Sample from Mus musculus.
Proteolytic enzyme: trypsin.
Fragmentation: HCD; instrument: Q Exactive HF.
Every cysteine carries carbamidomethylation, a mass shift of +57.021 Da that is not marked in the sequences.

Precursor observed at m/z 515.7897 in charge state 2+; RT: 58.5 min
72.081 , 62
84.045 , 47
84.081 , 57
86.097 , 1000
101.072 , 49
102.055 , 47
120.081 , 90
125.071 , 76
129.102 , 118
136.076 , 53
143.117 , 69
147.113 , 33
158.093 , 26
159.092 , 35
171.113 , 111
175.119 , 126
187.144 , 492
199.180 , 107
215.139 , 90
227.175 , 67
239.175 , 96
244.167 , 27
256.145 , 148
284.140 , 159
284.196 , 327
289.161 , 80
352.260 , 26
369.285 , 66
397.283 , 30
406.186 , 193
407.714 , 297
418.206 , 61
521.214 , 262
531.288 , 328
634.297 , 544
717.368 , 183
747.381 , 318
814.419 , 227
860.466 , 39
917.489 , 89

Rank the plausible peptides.
LGLLLDCAR
Posterior probability: 99%

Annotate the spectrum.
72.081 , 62 [n/a]
84.045 , 47 [n/a]
84.081 , 57 [n/a]
86.097 , 1000 [Imm-L/I]
101.072 , 49 [n/a]
102.055 , 47 [n/a]
120.081 , 90 [n/a]
125.071 , 76 [n/a]
129.102 , 118 [n/a]
136.076 , 53 [n/a]
143.117 , 69 [a2]
147.113 , 33 [n/a]
158.093 , 26 [y1-NH3]
159.092 , 35 [n/a]
171.113 , 111 [b2]
175.119 , 126 [y1]
187.144 , 492 [n/a]
199.180 , 107 [int LL-CO]
215.139 , 90 [n/a]
227.175 , 67 [int LL]
239.175 , 96 [n/a]
244.167 , 27 [n/a]
256.145 , 148 [n/a]
284.140 , 159 [n/a]
284.196 , 327 [b3]
289.161 , 80 [n/a]
352.260 , 26 [n/a]
369.285 , 66 [a4]
397.283 , 30 [b4]
406.186 , 193 [y3]
407.714 , 297 [n/a]
418.206 , 61 [n/a]
521.214 , 262 [y4]
531.288 , 328 [n/a]
634.297 , 544 [y5]
717.368 , 183 [n/a]
747.381 , 318 [y6]
814.419 , 227 [n/a]
860.466 , 39 [y7]
917.489 , 89 [y8]
Another precursor seems to contribute: TIPWLENR (2+, m/z 514.78): b2 = 215.139, y2 = 289.161, y3 = 418.206, y4 = 531.288, y5 = 717.368, y6 = 814.419